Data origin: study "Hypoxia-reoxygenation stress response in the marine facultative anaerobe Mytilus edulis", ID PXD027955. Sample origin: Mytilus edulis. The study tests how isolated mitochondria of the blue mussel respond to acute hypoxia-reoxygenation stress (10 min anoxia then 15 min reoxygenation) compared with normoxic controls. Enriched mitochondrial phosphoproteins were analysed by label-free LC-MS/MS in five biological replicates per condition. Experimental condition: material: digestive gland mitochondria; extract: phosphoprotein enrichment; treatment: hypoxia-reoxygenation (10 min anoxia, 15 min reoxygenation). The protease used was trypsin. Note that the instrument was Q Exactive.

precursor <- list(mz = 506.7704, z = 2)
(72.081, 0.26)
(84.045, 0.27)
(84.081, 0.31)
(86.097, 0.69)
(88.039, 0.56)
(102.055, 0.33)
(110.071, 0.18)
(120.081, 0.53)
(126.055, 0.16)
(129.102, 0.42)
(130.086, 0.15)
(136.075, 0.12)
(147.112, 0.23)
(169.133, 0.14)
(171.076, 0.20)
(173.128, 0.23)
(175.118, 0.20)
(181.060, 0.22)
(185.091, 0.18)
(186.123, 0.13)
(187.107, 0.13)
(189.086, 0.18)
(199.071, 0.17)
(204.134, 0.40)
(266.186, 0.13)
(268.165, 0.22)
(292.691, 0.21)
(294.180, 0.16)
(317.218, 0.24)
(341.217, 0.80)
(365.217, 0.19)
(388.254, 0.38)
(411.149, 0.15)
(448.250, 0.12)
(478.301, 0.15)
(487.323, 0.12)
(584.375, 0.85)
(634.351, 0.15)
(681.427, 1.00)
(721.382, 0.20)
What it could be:
  ESDPPVALGK, probability 0.99
Formula: C44H73N11O16; Mass error: +2.5 ppm; Explained intensity: 76%; Precursor neutral mass: 1011.526 Da; Residues whose order the peaks leave open: E1-D3
Peak assignments: imm(V) at 72.08, imm(E-H2O) at 84.05, imm(K-NH3) at 84.08, imm(L/I) at 86.10, imm(D) at 88.04, a1 at 102.06, y1-H2O at 129.10, y1-NH3 at 130.09, y1 at 147.11, y2-H2O at 186.12, y2-NH3 at 187.11, a2 at 189.09, b2-H2O at 199.07, y2 at 204.13, PVA internal at 268.17, y6²⁺ at 292.69, PPV internal at 294.18, y3 at 317.22, y7²⁺ at 341.22, PPVA internal at 365.22, y4 at 388.25, b4-H2O at 411.15, PPVAL internal at 478.30, y5 at 487.32, y6 at 584.38, y7 at 681.43